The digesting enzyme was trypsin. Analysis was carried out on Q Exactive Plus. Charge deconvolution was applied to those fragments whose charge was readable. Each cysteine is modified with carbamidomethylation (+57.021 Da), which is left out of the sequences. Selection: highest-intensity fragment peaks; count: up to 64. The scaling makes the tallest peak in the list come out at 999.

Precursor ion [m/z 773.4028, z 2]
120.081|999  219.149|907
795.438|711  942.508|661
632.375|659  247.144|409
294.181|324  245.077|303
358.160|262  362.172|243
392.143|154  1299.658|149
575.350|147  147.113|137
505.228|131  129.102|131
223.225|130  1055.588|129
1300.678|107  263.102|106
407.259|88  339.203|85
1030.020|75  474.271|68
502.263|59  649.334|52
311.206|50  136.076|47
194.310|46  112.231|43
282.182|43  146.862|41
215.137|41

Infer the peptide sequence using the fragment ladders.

With a charge of 2+, the precursor at m/z 773.4028 amounts to 1544.791 Da as a neutral molecule.

y series, read from the C-terminus, starting from water plus a proton (19.018):
y1 147.113: +128.095 = K
y2 294.181: +147.068 = F
y? 575.350: +281.169 = an unassigned stretch
y? 632.375: +57.025 = G
y? 795.438: +163.063 = Y
y? 942.508: +147.070 = F
y? 1055.588: +113.080 = L/I
y? 1299.658: +244.070 = a gap, perhaps D + E, or M(+15.99) + P
Whole peptide (MH+) minus the last y ion: 246.14 = a gap, perhaps F + V

b ions read from the N-terminal end; the starting point is a proton (1.007):
b2 247.144: +246.137 = a gap, perhaps F + V
b3 362.172: +115.028 = D

Joining the ladders at b 362.172 and y 1055.588: 129.05 = E

Sequence with mass gaps: <gap 246.137>DELFYG<gap 281.169>FK. Mass does not tell L from I, so L stands for either.

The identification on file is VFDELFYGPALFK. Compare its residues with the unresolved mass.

The gap of 246.137 is VF, calculated 246.137.
The gap of 281.169 is PAL, calculated 281.174.
Peptide mass: 1544.792 Da (calculated).

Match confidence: secure, 99%
Ions assigned: 120.081 is imm. F | 129.102 is y1-H2O | 136.076 is imm. Y | 147.113 is y1 | 219.149 is a2 | 245.077 is int. DE | 247.144 is b2 | 263.102 is int. FD | 282.182 is int. PAL | 294.181 is y2 | 339.203 is int. GPAL | 358.160 is int. DEL | 362.172 is b3 | 392.143 is int. FDE | 505.228 is int. FDEL | 575.350 is y5 | 632.375 is y6 | 795.438 is y7 | 942.508 is y8 | 1055.588 is y9 | 1299.658 is y11